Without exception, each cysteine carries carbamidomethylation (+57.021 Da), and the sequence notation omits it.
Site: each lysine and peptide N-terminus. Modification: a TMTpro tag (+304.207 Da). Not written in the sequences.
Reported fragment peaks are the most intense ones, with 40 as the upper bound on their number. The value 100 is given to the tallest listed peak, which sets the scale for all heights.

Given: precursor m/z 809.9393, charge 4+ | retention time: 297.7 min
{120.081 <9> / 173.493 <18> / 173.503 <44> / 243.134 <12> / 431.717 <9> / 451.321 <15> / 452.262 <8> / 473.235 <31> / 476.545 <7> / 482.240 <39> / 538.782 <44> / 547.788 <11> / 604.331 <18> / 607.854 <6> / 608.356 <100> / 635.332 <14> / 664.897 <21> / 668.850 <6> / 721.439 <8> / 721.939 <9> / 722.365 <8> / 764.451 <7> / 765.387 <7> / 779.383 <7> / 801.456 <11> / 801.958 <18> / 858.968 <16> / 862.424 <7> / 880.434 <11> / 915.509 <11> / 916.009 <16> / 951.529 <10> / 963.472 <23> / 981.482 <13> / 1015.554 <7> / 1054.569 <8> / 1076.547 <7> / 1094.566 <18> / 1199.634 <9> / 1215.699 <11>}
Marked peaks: 451.321 y_1, 764.451 y_4, 1215.699 y_8, 608.356 y_8^2+, 664.897 y_9^2+, 721.439 y_10^2+, 801.456 y_11^2+, 858.968 y_12^2+, 915.509 y_13^2+, 1015.554 y_15^2+, 635.332 b_4, 722.365 b_5, 779.383 b_6, 880.434 b_7, 981.482 b_8, 1094.566 b_9, 452.262 y_5-NH3^2+, 862.424 b_7-H2O, 963.472 b_8-H2O, 1076.547 b_9-H2O, 243.134 internal LE, 721.939 y_10^2+ isotope, 801.958 y_11^2+ isotope, 916.009 y_13^2+ isotope
First choice: DGSASGTTLLEALDCILPPTRPTDK - 0.99
Calculated monoisotopic mass: 3235.7255 Da
Bond coverage: 15 of 24
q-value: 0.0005
From protein: Elongation factor 1-alpha 1 (Eef1a1, P10126)
Taxon: Mus musculus
Stretches of unproven order: D1-A4, E11-A12, P18-R21, P22-D24

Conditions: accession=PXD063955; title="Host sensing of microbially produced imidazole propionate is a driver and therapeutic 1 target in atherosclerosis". The biological source of the sample is Mus musculus. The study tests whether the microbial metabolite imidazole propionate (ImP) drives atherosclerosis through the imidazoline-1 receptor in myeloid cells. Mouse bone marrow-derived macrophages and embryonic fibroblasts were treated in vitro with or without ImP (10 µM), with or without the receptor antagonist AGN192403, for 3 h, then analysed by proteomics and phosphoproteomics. The digest was prepared with trypsin. Acquisition: HCD on Orbitrap Fusion.